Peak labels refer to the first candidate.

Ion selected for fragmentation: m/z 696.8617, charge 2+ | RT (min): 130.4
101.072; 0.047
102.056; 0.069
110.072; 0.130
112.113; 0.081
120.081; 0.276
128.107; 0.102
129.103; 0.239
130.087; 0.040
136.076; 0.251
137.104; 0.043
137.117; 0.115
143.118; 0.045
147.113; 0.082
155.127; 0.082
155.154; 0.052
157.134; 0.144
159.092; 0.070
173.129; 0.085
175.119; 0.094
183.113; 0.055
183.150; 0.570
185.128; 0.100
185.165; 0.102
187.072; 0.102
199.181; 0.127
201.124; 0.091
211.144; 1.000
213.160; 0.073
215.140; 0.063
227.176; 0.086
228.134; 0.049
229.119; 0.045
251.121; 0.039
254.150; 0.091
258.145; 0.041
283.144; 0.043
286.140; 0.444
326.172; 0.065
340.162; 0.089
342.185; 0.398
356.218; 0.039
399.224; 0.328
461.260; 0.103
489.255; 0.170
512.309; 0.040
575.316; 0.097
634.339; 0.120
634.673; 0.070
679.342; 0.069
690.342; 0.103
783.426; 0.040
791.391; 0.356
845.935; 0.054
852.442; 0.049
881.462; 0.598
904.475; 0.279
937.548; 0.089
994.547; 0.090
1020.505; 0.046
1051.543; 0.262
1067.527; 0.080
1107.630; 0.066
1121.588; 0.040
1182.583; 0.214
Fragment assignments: 147.11 = y1; 575.32 = y5; 690.34 = y6; 791.39 = y7; 904.48 = y8; 1051.54 = y9; 1182.58 = y10; 211.14 = b2; 342.19 = b3; 489.26 = b4; 129.10 = y1-H2O; 130.09 = y1-NH3; 112.11 = a1; 183.15 = a2; 461.26 = a4; 215.14 = int(LT); 228.13 = int(NI); 120.08 = Imm-F
Plausible peptides:
  [+26.0157]-LAMFLTDSNNIK (confidence 85%)
Intensity explained: 48% | Bonds covered: 7 of 11 | Stretches of unproven order: L1-A2, S8-I11

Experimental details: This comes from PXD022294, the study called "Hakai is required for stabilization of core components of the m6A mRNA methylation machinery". Derived from Drosophila melanogaster. Conditions of this sample: strain: S2R+; material: cells; silac mix: Hakai knockdown (heavy) vs lacZ control knockdown (light), forward. The protease here was trypsin. Measured on Q Exactive Plus (HCD).